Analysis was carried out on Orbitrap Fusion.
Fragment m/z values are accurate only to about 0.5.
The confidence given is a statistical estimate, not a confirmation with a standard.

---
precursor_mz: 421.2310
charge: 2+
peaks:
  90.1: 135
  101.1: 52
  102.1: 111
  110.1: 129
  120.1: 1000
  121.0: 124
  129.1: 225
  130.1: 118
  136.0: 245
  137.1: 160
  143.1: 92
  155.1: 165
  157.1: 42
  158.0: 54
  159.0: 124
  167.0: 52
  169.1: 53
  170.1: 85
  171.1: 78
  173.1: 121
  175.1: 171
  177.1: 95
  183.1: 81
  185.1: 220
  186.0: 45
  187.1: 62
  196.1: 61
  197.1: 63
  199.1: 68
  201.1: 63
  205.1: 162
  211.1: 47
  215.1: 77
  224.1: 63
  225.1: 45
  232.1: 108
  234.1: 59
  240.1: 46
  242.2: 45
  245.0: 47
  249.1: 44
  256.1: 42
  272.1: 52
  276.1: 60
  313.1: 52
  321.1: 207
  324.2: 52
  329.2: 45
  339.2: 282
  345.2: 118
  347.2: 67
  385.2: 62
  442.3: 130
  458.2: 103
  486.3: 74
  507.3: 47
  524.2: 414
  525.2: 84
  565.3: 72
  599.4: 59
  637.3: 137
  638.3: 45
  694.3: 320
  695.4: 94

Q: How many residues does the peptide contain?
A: The peptide is 8 residues long.

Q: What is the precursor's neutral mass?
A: Applying (m/z − 1.00728) × 2 yields 840.447 Da.

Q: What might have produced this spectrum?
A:
- FGLGQPGR(+10), 99%

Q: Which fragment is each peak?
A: [(185.1, "y1"), (242.2, "y2"), (339.2, "y3"), (234.1, "y4^2+"), (524.2, "y5"), (637.3, "y6"), (694.3, "y7"), (205.1, "b2"), (224.1, "y2-18"), (321.1, "y3-18"), (507.3, "y5-17"), (187.1, "b2-18"), (177.1, "a2"), (525.2, "y5 iso1"), (638.3, "y6 iso1"), (695.4, "y7 iso1")]

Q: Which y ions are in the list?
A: y1, y2, y3, y4, y5, y6 and y7.

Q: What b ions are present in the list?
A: b2.